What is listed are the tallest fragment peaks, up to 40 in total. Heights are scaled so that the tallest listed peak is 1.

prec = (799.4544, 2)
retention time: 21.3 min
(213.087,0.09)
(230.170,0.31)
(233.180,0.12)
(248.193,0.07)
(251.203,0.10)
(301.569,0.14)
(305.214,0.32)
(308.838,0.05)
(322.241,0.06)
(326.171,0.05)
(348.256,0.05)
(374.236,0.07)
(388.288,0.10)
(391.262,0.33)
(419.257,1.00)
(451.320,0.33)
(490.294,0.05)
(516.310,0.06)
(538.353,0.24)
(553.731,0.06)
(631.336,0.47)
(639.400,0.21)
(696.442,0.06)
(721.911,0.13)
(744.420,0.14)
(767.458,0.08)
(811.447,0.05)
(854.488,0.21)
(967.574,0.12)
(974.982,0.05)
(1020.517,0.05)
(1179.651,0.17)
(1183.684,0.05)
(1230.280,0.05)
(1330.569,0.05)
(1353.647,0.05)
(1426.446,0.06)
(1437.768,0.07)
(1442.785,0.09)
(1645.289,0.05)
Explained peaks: y1 451.32, y2 538.35, y3 639.40, y4 767.46, y5 854.49, y6 967.57, y8 1179.65, b1 419.26, b2 516.31, b3 631.34, b4 744.42, a1 391.26, int. PD 213.09, int. PDL 326.17, cleaved tag 305.21
Suggested sequence: [TMTpro]-NPDLSQTSK[TMTpro]
ID confidence: 99%
Alternatives: nothing close
Mods: a TMTpro tag on the N-terminus and a TMTpro tag on K9
Backbone bonds with an ion: 8 of 8
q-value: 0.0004
Protein: Zinc finger protein 592 (Predicted) (Zfp592, A6JCE7)
Location: 1071-1079
Taxon: Rattus norvegicus
Observed mass: 1596.894 Da

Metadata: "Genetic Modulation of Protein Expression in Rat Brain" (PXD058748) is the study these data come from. Origin (species): Rattus norvegicus. Experimental condition: material: whole brain. Digestion protease: trypsin. MS/MS on Orbitrap Fusion, fragmentation by HCD.